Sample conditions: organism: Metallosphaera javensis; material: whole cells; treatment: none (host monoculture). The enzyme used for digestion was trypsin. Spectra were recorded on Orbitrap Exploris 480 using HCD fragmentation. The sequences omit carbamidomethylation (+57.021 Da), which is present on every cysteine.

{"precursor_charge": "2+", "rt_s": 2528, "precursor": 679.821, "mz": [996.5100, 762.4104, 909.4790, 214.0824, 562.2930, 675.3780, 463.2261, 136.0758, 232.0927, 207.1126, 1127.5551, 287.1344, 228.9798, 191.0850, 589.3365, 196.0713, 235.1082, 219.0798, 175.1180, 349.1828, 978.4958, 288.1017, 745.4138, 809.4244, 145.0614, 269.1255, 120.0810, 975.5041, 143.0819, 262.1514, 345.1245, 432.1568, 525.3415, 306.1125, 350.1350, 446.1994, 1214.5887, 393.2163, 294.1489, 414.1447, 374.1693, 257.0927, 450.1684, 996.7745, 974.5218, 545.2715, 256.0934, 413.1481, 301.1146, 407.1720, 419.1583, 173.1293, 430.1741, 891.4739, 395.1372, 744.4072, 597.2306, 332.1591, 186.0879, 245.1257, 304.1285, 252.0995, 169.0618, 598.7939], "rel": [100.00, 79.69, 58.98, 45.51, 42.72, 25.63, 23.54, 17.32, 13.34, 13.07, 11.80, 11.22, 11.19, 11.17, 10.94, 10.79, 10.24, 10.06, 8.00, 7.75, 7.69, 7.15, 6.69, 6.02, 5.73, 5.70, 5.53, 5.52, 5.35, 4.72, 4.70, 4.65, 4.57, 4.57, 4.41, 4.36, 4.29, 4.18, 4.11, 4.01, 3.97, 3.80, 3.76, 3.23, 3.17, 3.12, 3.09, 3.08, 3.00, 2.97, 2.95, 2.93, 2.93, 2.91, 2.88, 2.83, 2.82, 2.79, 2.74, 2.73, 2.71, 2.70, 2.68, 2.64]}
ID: GSSMSFSIVNSSR
Certainty: 0.99
Monoisotopic mass: 1357.6296 Da
Explained intensity: 77%
Cleavages seen: 11 of 12
Peak identities:
175.12,y1
262.15,y2
349.18,y3
463.23,y4
562.29,y5
675.38,y6
762.41,y7
909.48,y8
996.51,y9
1127.56,y10
1214.59,y11
145.06,b2
232.09,b3
450.17,b5
597.23,b6
245.13,y2-NH3
332.16,y3-NH3
446.20,y4-NH3
545.27,y5-NH3
744.41,y7-H2O
891.47,y8-H2O
978.50,y9-H2O
598.79,y11-H2O++
214.08,b3-H2O
345.12,b4-H2O
432.16,b5-H2O
191.09,SM-CO internal
207.11,SF-CO internal
219.08,SM internal
235.11,SF internal
288.10,SSM-H2O internal
306.11,SSM internal
120.08,imm F